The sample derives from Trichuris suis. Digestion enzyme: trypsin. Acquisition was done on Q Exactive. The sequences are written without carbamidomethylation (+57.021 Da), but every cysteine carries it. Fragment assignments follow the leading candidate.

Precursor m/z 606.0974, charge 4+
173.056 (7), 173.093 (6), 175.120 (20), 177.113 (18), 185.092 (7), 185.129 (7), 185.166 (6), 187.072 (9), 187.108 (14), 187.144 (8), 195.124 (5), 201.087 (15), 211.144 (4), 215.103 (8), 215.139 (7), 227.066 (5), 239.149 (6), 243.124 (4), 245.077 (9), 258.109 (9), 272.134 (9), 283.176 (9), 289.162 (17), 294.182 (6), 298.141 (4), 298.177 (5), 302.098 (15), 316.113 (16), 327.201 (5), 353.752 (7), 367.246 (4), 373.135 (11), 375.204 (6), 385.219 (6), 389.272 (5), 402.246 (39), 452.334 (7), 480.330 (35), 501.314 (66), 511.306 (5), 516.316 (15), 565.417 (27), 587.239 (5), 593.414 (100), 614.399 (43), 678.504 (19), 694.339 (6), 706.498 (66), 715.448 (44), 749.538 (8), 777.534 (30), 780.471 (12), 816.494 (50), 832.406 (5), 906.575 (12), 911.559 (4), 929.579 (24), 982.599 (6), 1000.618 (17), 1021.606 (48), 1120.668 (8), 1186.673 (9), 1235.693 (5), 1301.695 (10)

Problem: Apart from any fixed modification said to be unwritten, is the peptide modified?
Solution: No, none to report.

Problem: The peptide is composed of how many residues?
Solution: The peptide has 22 residues.

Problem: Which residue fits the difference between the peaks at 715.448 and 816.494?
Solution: Taking the difference yields 101.046, in agreement with threonine (T), residue mass 101.048.

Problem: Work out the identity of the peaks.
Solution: y(1) +R 175.12, y(2) +N 289.16, y(3) +L 402.25, y(4) +V 501.31, y(5) +L 614.40, y(6) +T 715.45, y(7) +T 816.49, y(8) +L 929.58, y(9) +A 1000.62, y(11) +GE 1186.67, y(12) +D 1301.70, b(3) +RPL 367.25, b(4) +L 480.33, b(5) +I 593.41, b(6) +I 706.50, b(6)^2 353.75, b(7) +A 777.53, b(7)^2 389.27, b(8) +E 906.58, b(9) +D 1021.61, b(9)^2 511.31, b(10) +V 1120.67, b(11) +D 1235.69, y(2)-NH3 272.13, y(3)-NH3 385.22, y(9)-H2O 982.60, a(4) 452.33, a(5) 565.42, a(6) 678.50, a(7) 749.54, int(DG) 173.06, int(AE-CO) 173.09, int(IA) 185.13, int(GE) 187.07, int(DV-CO) 187.11, int(LT-CO) 187.14, int(AE) 201.09, int(PL) 211.14, int(DV) 215.10, int(LT) 215.14, int(ED-H2O) 227.07, int(ED) 245.08, int(GEA) 258.11, int(DGE) 302.10, int(AED) 316.11, int(VLN) 327.20, int(DGEA) 373.14

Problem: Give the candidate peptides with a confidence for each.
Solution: RPLLIIAEDVDGEALTTLVLNR (99%)